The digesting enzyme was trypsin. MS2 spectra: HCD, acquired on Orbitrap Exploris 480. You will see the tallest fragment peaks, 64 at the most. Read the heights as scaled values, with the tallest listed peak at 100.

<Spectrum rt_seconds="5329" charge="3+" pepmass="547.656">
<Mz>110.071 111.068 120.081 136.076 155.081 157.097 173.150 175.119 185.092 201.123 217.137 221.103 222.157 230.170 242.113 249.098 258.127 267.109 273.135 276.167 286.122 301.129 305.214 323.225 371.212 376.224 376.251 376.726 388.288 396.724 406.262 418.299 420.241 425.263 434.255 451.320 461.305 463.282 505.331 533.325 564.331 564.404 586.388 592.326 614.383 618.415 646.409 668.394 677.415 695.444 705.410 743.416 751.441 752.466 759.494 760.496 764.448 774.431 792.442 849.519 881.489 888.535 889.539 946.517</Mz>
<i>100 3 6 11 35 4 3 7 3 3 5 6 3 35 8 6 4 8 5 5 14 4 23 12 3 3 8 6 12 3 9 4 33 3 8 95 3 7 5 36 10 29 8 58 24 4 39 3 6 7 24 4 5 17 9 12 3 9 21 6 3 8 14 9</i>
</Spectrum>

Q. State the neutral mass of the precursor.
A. 1639.946 Da, the result of (m/z minus 1.00728) times 3.

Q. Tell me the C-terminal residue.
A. Residue: lysine (K).

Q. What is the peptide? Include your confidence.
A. (+304.21)-TGEISPGMIK(+304.21)
How sure: 0.99
Also possible: n/a

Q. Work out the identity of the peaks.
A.
  451.320 y1
  564.404 y2
  695.444 y3
  752.466 y4
  849.519 y5
  425.263 y5(2+)
  406.262 b1
  463.282 b2
  592.326 b3
  705.410 b4
  792.442 b5
  946.517 b7
  774.431 b5-H2O
  564.331 a3
  677.415 a4
  764.448 a5
  242.113 internal SPG
  286.122 internal PGM
  305.214 intact tag

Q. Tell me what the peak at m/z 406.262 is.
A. m/z 406.262 corresponds to b1, i.e. the first residue (T), charge 1+.

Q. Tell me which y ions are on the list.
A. y1, y2, y3, y4 and y5.

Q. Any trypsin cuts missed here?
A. No.

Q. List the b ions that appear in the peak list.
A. b1, b2, b3, b4, b5 and b7.